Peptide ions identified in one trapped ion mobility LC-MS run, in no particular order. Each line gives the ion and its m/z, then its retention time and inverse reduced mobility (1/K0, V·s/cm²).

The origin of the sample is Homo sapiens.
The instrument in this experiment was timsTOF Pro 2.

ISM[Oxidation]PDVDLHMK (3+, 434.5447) RT 52.4 min; 1/K0 = 0.770
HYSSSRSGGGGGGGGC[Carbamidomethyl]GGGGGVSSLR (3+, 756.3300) RT 29.5 min; 1/K0 = 0.911
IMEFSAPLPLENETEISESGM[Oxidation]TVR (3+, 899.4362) RT 88.0 min; 1/K0 = 1.089
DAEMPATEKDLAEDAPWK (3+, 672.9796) RT 68.3 min; 1/K0 = 0.888
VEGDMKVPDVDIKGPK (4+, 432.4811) RT 54.6 min; 1/K0 = 0.801
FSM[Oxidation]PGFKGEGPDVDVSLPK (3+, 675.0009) RT 67.1 min; 1/K0 = 0.911
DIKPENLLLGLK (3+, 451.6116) RT 79.6 min; 1/K0 = 0.781
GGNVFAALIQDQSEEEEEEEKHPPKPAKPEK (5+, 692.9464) RT 61.1 min; 1/K0 = 0.985
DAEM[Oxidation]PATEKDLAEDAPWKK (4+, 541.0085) RT 54.5 min; 1/K0 = 0.879
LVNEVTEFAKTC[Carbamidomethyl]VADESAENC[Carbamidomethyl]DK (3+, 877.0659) RT 66.7 min; 1/K0 = 1.101
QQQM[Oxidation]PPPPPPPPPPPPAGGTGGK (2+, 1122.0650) RT 47.1 min; 1/K0 = 1.239
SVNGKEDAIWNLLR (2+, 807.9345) RT 76.3 min; 1/K0 = 1.099
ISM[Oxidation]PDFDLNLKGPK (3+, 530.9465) RT 63.9 min; 1/K0 = 0.853
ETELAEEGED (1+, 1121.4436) RT 40.7 min; 1/K0 = 1.421
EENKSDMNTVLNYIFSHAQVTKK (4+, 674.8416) RT 83.0 min; 1/K0 = 0.932
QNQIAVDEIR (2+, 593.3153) RT 48.3 min; 1/K0 = 0.945
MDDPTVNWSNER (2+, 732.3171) RT 54.8 min; 1/K0 = 1.011
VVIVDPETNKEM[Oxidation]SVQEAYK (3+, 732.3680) RT 54.6 min; 1/K0 = 0.971
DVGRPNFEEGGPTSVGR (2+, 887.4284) RT 49.4 min; 1/K0 = 1.091
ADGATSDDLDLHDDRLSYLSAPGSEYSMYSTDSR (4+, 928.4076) RT 76.4 min; 1/K0 = 0.988
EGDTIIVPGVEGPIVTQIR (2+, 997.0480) RT 87.1 min; 1/K0 = 1.189
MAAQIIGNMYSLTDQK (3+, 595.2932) RT 77.6 min; 1/K0 = 0.882
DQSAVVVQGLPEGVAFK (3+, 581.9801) RT 79.0 min; 1/K0 = 0.892
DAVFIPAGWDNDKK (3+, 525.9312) RT 66.0 min; 1/K0 = 0.870
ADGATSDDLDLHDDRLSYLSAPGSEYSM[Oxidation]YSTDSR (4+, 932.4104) RT 72.9 min; 1/K0 = 0.981
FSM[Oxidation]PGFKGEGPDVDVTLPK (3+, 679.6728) RT 67.5 min; 1/K0 = 0.925
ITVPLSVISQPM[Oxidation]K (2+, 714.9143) RT 72.8 min; 1/K0 = 1.018
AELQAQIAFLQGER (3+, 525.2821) RT 74.8 min; 1/K0 = 0.832
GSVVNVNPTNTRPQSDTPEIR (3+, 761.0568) RT 53.1 min; 1/K0 = 0.961